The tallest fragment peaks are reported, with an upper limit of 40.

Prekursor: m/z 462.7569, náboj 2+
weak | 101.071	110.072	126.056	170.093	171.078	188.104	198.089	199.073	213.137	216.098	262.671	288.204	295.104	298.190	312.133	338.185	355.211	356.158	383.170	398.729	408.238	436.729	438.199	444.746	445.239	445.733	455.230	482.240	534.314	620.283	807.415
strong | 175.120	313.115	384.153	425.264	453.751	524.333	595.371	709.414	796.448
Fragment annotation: 101.071 = a1, 110.072 = immonium H, 175.120 = y1, 188.104 = a2, 198.089 = b2-18, 199.073 = b2-17, 216.098 = b2, 262.671 = y4(2+), 288.204 = y2, 298.190 = y5(2+), 312.133 = b3-18, 313.115 = b3-17, 355.211 = y6(2+), 383.170 = b4-18, 384.153 = b4-17, 398.729 = y7(2+), 408.238 = y3-17, 425.264 = y3, 453.751 = p-18(2+), 482.240 = b5-18, 524.333 = y4, 595.371 = y5, 620.283 = b6-17, 709.414 = y6, 796.448 = y7
Assignment: QSNAVHLR
Probability correct: 99%
PTMs: none; Elemental formula: C38H65N15O12; Calculated monoisotopic mass: 923.4937 Da; Error: +6.0 ppm; Intensity explained: 80%; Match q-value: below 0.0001; Protein: Chemotaxis protein (C3Y92_11830, A0A4P6HL56); Position in protein: 515-522

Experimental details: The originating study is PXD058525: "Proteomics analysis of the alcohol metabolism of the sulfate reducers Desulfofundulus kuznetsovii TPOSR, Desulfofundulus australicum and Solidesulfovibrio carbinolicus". Sample conditions: material: cells; genotype: wild type; treatment: electron donor: methanol; dose: 20 mM; medium: sulfate basal medium with cobalt and vitamin B12; time: mid-exponential phase. Proteins were digested with trypsin. MS2 spectra: HCD, acquired on Orbitrap Exploris 480.